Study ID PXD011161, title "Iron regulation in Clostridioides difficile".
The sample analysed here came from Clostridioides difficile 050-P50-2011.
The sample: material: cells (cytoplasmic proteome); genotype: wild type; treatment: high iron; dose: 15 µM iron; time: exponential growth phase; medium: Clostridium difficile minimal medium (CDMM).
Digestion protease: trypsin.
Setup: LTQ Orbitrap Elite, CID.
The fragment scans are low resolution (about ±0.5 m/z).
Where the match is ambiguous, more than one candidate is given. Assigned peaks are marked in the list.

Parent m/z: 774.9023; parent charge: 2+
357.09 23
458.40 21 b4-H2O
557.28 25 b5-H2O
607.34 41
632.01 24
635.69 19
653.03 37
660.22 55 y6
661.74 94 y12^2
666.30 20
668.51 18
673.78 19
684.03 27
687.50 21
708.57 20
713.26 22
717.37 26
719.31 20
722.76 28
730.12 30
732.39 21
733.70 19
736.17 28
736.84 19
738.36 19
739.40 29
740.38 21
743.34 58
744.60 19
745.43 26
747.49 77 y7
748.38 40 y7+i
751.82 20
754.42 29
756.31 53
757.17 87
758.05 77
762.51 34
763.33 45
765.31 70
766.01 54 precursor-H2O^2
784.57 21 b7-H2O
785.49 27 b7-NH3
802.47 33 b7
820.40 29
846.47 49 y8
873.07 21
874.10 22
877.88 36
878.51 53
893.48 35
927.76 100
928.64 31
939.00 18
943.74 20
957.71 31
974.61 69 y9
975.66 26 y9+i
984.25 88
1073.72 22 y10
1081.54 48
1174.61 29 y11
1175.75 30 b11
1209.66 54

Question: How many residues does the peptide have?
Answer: It has 14 residues.

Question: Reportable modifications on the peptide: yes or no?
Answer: The answer is no.

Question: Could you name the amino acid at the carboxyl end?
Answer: Lysine, written K.

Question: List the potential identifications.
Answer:
1) NLFTVQVSGNDINK [0.99]

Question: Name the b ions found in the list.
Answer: b7 and b11.

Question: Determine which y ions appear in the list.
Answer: y6, y7, y8, y9, y10, y11 and y12.

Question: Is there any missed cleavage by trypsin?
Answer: The peptide contains none.